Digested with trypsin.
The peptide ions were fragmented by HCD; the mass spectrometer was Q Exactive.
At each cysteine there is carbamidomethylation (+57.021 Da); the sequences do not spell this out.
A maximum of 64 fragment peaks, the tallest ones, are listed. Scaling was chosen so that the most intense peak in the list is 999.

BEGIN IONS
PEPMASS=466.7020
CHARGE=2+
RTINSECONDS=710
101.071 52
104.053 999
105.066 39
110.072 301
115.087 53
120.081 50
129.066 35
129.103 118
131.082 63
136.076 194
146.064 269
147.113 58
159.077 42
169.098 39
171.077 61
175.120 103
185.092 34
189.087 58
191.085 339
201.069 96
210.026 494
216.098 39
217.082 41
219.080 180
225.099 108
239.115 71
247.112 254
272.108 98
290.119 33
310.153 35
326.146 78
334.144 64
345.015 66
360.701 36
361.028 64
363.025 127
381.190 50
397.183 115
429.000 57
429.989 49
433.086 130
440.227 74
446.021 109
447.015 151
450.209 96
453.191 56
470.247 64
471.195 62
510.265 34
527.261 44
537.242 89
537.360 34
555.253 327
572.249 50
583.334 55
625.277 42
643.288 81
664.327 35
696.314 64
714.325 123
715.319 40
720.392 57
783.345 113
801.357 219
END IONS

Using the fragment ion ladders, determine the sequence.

The precursor sits at m/z 466.7020 with charge 2+, so the neutral mass is 931.389 Da.

Reading from the C-terminal end, the y series starts at water plus a proton (19.018):
y2 247.112: +228.094 = a gap, perhaps D + L/I, or E + V, or M + P, or N + N
y3 334.144: +87.032 = S
y5 572.249: +238.105 = a gap, perhaps H + T
y6 643.288: +71.039 = A
y7 714.325: +71.037 = A
y8 801.357: +87.032 = S
From the last y ion up to MH+: 131.04 = M

For the b series, read from the N-terminus and start from a proton (1.007):
b2 219.080: +218.073 = a gap, perhaps A + M(+15.99), or M + S
b3 290.119: +71.039 = A
b? 783.345: +493.226 = residues not identified by this step
Subtracting water and the last b ion from MH+: 131.04 = M

Given the precursor mass, the b ion at 783.345 and the y ion at 247.112 break bonds that are 97.05 apart: P

Together the steps give MSAA(238.105 Da)SPM, with each open stretch written as its mass.

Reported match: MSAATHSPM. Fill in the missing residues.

238.105 = TH (calculated 238.107)
Whole peptide: calculated 931.389 Da, measured 931.389.

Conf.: 99%
Matched peaks: 104.053 is Imm-M | 110.072 is Imm-H | 131.082 is int SA-28 | 159.077 is int SA | 185.092 is int SP | 191.085 is a2 | 201.069 is b2-18 | 219.080 is b2 | 225.099 is int HS | 239.115 is int TH | 247.112 is y2 | 272.108 is b3-18 | 290.119 is b3 | 310.153 is int ATH | 326.146 is int THS | 334.144 is y3 | 381.190 is int AATH | 397.183 is int ATHS | 453.191 is y4-18 | 572.249 is y5 | 625.277 is y6-18 | 643.288 is y6 | 696.314 is y7-18 | 714.325 is y7 | 783.345 is b8 | 801.357 is y8